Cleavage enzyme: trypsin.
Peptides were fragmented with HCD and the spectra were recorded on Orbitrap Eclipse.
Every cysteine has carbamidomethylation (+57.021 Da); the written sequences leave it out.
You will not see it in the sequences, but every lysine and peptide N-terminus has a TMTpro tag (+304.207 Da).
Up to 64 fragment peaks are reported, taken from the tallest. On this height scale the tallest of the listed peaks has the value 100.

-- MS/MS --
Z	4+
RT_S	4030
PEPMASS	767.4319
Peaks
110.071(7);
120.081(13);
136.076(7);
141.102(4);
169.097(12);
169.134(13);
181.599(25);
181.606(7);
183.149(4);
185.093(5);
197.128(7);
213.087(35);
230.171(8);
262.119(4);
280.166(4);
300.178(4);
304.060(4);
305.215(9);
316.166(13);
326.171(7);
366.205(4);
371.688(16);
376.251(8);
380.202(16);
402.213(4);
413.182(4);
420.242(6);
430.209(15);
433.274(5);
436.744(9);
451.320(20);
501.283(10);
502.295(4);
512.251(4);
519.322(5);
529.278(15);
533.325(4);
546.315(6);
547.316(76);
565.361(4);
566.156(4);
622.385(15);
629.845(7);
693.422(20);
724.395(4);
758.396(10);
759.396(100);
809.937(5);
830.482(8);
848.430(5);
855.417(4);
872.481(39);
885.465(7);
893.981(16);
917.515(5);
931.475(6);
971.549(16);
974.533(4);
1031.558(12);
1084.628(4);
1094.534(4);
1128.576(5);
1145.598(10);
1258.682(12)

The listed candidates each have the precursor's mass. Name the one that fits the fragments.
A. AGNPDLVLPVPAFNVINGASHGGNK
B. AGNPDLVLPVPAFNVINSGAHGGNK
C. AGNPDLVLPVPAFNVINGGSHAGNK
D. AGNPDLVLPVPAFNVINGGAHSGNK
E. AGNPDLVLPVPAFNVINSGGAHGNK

Candidate C. b and y ions matched to peaks: 17 for A, 16 for B, 20 for C, 18 for D and 17 for E.

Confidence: 0.99
Fragment ions: 110.07 is Imm-H | 120.08 is Imm-F | 141.10 is int. PA-28 | 169.10 is int. PA | 169.13 is int. PV-28 | 185.09 is int. PD-28 | 197.13 is int. PV | 213.09 is int. PD | 262.12 is int. FN | 305.22 is intact tag | 316.17 is int. PAF | 326.17 is int. PDL | 376.25 is b1 | 430.21 is int. PAFN | 433.27 is b2 | 451.32 is y1 | 519.32 is a3 | 529.28 is int. PAFNV | 547.32 is b3 | 565.36 is y2 | 622.39 is y3 | 629.85 is y10(2+) | 693.42 is y4 | 759.40 is b5 | 809.94 is y13(2+) | 830.48 is y5 | 872.48 is b6 | 885.47 is y15-17(2+) | 893.98 is y15(2+) | 917.52 is y6 | 971.55 is b7 | 974.53 is y7 | 1031.56 is y8 | 1084.63 is b8 | 1128.58 is y9-17 | 1145.60 is y9 | 1258.68 is y10